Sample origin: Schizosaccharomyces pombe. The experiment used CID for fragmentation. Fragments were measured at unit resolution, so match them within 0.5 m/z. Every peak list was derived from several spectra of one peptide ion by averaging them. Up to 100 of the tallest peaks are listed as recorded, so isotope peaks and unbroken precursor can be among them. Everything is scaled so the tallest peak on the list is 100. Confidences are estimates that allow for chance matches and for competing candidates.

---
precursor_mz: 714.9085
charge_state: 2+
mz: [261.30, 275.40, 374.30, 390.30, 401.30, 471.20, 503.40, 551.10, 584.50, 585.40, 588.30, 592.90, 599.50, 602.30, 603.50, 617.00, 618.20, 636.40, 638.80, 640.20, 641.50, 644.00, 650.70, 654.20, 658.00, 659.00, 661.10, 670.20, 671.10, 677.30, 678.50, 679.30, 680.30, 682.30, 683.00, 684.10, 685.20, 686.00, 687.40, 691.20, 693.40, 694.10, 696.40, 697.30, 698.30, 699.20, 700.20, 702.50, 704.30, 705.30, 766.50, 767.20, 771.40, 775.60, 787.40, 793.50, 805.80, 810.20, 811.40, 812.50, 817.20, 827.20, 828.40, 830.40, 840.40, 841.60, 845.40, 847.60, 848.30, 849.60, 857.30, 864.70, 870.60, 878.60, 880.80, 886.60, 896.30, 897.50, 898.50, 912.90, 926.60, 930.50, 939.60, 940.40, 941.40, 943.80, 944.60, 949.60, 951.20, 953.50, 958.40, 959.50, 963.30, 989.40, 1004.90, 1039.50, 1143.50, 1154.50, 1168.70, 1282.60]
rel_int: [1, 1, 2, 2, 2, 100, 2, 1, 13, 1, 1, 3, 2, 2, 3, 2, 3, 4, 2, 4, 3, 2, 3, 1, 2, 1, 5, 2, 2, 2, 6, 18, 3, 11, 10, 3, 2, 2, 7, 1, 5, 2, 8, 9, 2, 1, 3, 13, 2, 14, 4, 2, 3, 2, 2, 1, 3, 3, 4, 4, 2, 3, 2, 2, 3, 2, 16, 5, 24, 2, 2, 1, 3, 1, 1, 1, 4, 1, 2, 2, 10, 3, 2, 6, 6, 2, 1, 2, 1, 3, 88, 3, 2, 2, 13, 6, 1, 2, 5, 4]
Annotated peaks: 471.20 -> y4; 811.40 -> y7 +QVI; 926.60 -> y8 +D; 1039.50 -> y9 +I; 1168.70 -> y10 +E; 618.20 -> b5; 845.40 -> b7 +QV; 958.40 -> b8 +I; 1282.60 -> b11 +PVQ; 940.40 -> b8-H2O; 584.50 -> y10²⁺ or y5; 959.50 -> b8 iso1
Best candidate: FIEIDQVIPVQK
Confidence in the match: 99%
Other candidates: nothing close
Modifications: none; Chemical formula: C67H109N15O19; Intensity explained: 45%; Backbone bonds with an ion: 7 of 11; Protein: Type 2A phosphatase activator tip41 (tip41, Q9USK5); Position in protein: 121-132; Protein's organism: Schizosaccharomyces pombe; Order not shown by the fragments: F1-I2, Q6-V7, P9-Q11